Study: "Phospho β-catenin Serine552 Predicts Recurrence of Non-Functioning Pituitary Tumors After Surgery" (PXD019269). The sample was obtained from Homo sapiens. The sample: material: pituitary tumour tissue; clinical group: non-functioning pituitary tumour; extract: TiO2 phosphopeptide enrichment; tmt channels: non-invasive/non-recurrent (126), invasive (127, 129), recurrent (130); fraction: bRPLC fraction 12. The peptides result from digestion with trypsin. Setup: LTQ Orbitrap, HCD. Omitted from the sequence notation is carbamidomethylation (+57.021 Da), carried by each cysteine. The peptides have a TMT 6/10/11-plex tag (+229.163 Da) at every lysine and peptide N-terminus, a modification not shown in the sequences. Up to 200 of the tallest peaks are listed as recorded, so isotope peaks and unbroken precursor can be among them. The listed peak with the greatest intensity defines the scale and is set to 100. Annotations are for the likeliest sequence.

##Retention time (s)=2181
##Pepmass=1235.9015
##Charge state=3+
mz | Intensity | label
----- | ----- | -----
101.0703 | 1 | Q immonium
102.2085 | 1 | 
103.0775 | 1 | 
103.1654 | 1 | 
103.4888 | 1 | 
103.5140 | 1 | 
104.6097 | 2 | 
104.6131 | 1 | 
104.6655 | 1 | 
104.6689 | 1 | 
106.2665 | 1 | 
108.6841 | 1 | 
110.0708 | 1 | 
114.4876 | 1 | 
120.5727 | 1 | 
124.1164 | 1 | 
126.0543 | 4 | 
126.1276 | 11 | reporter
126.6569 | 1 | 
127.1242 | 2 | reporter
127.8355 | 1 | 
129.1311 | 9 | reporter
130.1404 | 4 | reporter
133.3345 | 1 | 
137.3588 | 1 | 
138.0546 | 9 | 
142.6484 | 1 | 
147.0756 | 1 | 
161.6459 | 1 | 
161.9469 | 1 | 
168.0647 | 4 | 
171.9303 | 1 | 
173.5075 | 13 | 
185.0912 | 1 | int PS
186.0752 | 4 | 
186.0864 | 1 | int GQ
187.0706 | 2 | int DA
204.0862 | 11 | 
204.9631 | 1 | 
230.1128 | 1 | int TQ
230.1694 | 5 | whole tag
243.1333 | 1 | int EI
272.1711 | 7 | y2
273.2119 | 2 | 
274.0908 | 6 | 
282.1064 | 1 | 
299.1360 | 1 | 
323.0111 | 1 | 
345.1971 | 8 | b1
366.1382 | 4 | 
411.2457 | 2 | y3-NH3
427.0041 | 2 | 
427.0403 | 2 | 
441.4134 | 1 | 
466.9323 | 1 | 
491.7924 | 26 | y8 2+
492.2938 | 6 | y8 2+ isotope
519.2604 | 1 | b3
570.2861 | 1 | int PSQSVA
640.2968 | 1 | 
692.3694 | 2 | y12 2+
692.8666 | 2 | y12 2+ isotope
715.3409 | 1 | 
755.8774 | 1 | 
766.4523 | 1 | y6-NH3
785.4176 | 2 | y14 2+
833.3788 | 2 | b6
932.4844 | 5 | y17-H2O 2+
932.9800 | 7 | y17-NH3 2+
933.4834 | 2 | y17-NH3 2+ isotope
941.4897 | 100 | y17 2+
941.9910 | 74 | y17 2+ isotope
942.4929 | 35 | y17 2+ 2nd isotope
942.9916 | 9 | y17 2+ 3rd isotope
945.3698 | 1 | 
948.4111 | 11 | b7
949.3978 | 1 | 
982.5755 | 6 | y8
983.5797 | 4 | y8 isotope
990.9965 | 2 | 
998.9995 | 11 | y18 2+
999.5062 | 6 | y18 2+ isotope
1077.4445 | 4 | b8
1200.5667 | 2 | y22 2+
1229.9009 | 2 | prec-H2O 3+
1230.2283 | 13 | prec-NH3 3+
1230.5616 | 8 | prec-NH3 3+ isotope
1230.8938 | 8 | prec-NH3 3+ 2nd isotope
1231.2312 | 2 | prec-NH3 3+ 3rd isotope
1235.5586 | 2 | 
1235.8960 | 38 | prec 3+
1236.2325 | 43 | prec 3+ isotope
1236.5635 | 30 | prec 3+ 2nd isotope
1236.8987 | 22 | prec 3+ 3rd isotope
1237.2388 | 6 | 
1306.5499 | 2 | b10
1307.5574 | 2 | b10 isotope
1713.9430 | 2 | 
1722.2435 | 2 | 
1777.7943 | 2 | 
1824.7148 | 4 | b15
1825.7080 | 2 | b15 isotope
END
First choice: DSSGQEDETQSSNDDPSQSVASQDAQEIIRPR (probable, 90%)
PTMs: only the fixed ones
Molecular formula: C144[13C]4H238N45[15N]O65
Precursor mass error: -0.3 ppm
Intensity explained: 83%
Bonds covered: 12 of 31
From protein: Mesoderm induction early response protein 1 (MIER1, Q8N108)
Location: 120-151
Organism: Homo sapiens